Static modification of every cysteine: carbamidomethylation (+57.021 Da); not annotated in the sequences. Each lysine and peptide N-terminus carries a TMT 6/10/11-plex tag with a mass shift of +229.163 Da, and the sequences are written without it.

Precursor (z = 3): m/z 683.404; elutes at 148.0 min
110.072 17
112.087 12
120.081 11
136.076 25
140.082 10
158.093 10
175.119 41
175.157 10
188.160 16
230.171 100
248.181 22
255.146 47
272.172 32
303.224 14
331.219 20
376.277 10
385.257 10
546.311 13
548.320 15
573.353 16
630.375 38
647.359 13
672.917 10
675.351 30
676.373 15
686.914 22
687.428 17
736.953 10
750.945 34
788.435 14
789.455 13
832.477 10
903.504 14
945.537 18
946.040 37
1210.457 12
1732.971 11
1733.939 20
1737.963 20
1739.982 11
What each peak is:
y1 +R: 175.119
y2 +P: 272.172
y3 +L: 385.257
y4 +Y: 548.320
y5 +Q: 676.373
y6 +L: 789.455
y7 +N: 903.504
y9^2 +IK: 687.428
b1 +T: 331.219
b3 +TN: 546.311
b4 +E: 675.351
b5 +I: 788.435
b6^2 +K: 573.353
b7^2 +N: 630.375
b8^2 +L: 686.914
b9^2 +Q: 750.945
b10^2 +Y: 832.477
y1-17: 158.093
y2-17: 255.146
a1: 303.224
a4: 647.359
immonium R-17: 112.087
immonium Y: 136.076
tag ion: 230.171
Interpretation: TTNEIKNLQYLPR
Assignment confidence: 0.99
PTMs: only the fixed ones; Formula: C86[13C]8H156N22[15N]2O26; Share of listed intensity explained: 70%; Backbone bonds with an ion: 11 of 12; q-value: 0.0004; Protein match: Round spermatid basic protein 1-like (Rsbn1l, D3Z0K6); Residues: 521-533; Precursor neutral mass: 2047.190 Da

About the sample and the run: Taxonomy: Mus musculus. The study asks how a stem-loop in the 5' UTR of mouse Hoxa9 mRNA recruits ribosomes through rRNA expansion segment ES9S. RNA-protein complexes were pulled down with 4xS1m-aptamer fusion RNAs (Hoxa9 elements P3 and P4 in C3H/10T1/2 cell lysate; Hoxa9 IRES180 and an unrelated viral IRES in E11.5 embryo lysate) against an aptamer-only control, and quantified by TMT 6plex. The sample: strain: C3H/10T1/2; material: cell lysate; extract: 4xS1m aptamer RNA pulldown, RNase A eluate. The protein sample was treated with trypsin for digestion. The instrument was LTQ Orbitrap Elite, and the fragmentation method was HCD.